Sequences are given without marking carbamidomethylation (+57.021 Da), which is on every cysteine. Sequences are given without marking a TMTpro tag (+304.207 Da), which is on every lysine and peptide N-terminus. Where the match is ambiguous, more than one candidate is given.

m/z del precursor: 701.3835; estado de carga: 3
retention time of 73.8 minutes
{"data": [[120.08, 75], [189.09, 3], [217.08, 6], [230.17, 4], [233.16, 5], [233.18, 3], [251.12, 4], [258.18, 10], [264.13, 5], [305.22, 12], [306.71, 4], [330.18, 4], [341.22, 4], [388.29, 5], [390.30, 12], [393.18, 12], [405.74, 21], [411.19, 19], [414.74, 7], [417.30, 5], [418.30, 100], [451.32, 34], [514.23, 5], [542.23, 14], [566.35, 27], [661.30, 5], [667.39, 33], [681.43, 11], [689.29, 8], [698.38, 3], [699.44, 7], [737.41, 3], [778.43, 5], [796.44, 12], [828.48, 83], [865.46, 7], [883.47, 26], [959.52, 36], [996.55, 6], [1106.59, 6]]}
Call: IPPSEMFLSETDK, probability 99%
Elemental formula: C82[13C]14H154N16[15N]4O29S
Precursor error: +1.2 ppm
Cleavages seen: 10 of 12
Protein's organism: Homo sapiens
Measured neutral mass: 2101.129 Da
Order not shown by the fragments: P2-S4
Fragment matches: 120.08 [imm. F]; 189.09 [internal SE-28]; 217.08 [internal SE]; 305.22 [intact tag]; 390.30 [a1]; 411.19 [internal PPSE]; 418.30 [b1]; 451.32 [y1]; 542.23 [internal PPSEM]; 566.35 [y2]; 667.39 [y3]; 681.43 [b4-18]; 689.29 [internal PPSEMF]; 699.44 [b4]; 778.43 [y4-18]; 796.44 [y4]; 828.48 [b5]; 865.46 [y5-18]; 883.47 [y5]; 959.52 [b6]; 996.55 [y6]; 1106.59 [b7]

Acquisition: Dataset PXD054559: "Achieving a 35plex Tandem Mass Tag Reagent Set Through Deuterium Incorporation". The sample under study is from Homo sapiens. Recorded for this sample: material: cells. Protease: trypsin. Which fragmentation method? HCD.